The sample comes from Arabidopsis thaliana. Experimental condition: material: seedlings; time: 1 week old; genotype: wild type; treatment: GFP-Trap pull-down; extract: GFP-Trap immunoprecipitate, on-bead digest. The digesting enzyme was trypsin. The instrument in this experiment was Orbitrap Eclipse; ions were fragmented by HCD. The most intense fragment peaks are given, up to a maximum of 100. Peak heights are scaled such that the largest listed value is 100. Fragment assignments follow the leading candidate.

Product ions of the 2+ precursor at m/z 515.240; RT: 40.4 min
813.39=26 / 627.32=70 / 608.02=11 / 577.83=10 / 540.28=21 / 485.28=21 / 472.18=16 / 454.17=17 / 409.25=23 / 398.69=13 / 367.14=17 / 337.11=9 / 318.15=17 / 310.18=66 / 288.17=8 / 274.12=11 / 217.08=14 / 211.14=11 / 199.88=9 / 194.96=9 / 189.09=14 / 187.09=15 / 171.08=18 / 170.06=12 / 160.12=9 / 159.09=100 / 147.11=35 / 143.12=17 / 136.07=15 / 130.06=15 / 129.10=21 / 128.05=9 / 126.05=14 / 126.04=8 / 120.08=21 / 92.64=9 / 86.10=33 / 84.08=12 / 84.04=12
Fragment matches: 147.11 is y1 | 310.18 is y2 | 409.25 is y3 | 540.28 is y4 | 627.32 is y5 | 813.39 is y6 | 217.08 is b2 | 129.10 is y1-H2O | 398.69 is y6-NH3 2+ | 472.18 is b4-H2O | 189.09 is a2 | 274.12 is int. SW | 318.15 is int. SMV | 84.04 is imm E-H2O | 84.08 is imm K-NH3 | 136.07 is imm Y | 159.09 is imm W
Matches:
#1 ESWSMVYK (0.99)
Elemental formula: C47H68N10O14S | Order not fixed by the main ion series: E1-S2